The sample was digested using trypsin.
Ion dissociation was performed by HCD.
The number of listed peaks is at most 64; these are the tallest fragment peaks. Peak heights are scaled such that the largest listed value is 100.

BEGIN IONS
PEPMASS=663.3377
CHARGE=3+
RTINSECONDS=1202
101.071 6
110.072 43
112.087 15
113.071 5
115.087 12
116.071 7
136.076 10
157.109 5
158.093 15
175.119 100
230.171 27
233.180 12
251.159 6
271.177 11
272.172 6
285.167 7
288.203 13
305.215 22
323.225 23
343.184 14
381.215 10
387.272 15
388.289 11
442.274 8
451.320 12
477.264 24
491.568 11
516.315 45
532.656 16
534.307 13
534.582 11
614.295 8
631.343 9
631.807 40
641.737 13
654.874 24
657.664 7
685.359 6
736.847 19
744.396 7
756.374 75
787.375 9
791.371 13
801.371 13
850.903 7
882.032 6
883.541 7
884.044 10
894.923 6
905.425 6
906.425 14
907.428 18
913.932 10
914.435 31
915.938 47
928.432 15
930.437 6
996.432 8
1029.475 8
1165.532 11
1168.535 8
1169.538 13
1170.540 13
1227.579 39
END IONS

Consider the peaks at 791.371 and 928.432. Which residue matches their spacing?
Measured gap 137.061 versus residue mass 137.059: a match to histidine (H).

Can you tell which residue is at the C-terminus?
Arginine, symbol R.

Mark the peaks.
y1 175.12 | y2 288.20 | y3 387.27 | y4 516.32 | y5 631.34 | y6 791.37 | y7 928.43 | y8 1029.48 | y10 1227.58 | y10^2+ 614.30 | y13^2+ 756.37 | b2 477.26 | b5^2+ 381.22 | b11^2+ 736.85 | b12^2+ 801.37 | b13^2+ 850.90 | y1-H2O 157.11 | y1-NH3 158.09 | y2-NH3 271.18 | b5-NH3 744.40 | parent-NH3^3+ 657.66 | int(GAR) 285.17 | immonium H 110.07 | immonium R-NH3 112.09 | intact tag 305.22

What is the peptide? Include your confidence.
[TMTpro]-GDGARPTTHC[Carbamidomethyl]DEVLR (99%)